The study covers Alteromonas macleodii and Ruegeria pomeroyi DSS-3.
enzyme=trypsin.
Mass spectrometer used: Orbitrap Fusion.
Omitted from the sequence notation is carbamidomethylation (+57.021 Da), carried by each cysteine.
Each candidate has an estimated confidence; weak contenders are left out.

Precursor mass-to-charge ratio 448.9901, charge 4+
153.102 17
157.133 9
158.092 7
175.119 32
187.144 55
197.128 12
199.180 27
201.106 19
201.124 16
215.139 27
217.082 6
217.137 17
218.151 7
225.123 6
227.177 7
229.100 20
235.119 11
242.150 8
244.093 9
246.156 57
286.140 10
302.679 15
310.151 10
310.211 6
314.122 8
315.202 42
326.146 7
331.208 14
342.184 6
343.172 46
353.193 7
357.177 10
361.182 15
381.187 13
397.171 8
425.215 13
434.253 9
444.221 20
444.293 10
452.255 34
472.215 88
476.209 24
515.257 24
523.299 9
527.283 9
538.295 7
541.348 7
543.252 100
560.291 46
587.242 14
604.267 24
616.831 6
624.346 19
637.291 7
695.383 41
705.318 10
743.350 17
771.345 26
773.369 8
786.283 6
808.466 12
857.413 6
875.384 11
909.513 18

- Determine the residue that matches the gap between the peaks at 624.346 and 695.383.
  The spacing comes out at 71.037. That corresponds to alanine (A), residue mass 71.037.

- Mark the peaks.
  218.151 [y(2)], 315.202 [y(3)], 523.299 [y(5)], 624.346 [y(6)], 695.383 [y(7)], 808.466 [y(8)], 909.513 [y(9)], 343.172 [b(3)], 472.215 [b(4)], 543.252 [b(5)], 771.345 [b(7)], 201.124 [y(2)-NH3], 434.253 [y(4)-H2O], 326.146 [b(3)-NH3], 444.221 [a(4)], 515.257 [a(5)], 743.350 [a(7)], 310.151 [int(TAH)], 342.184 [int(PMI)], 381.187 [int(ATAH)]

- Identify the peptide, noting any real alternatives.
  RADEAPMITLATAHPAK
Match confidence: secure

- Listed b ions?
  b3, b4, b5 and b7.

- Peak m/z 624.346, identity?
  The ion y(6) accounts for m/z 624.346: the last 6 residues (TAHPAK), charge 1+.